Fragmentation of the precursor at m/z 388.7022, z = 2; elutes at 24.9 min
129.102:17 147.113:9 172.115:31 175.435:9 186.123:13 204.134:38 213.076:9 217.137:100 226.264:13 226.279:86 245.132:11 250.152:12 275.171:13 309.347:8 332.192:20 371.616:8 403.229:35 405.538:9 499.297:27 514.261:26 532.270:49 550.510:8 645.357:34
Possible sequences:
1. MLEAGAGK, 99%
Mods: none
Theoretical neutral mass: 775.3898 Da
Precursor mass error: +0.0 ppm
Explained intensity: 63%
Bond coverage: 7 of 7
Protein: UDP-3-O-acyl-N-acetylglucosamine deacetylase (CHLRE_16g653350v5, A0A2K3CSZ9)
Taxon: Chlamydomonas reinhardtii
Neutral mass: 775.390 Da
Residues the ladder does not order: none
Ions assigned: 129.102 y1-H2O, 147.113 y1, 186.123 y2-H2O, 204.134 y2, 217.137 a2, 245.132 b2, 275.171 y3, 332.192 y4, 403.229 y5, 514.261 y6-H2O, 532.270 y6, 645.357 y7

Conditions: The study covers Synechocystis sp. PCC 6803 and Chlamydomonas reinhardtii. Sample details: extract: co-immunoprecipitation eluate, in-gel trypsin digest. Proteolysis: trypsin. Fragment ions were generated by HCD.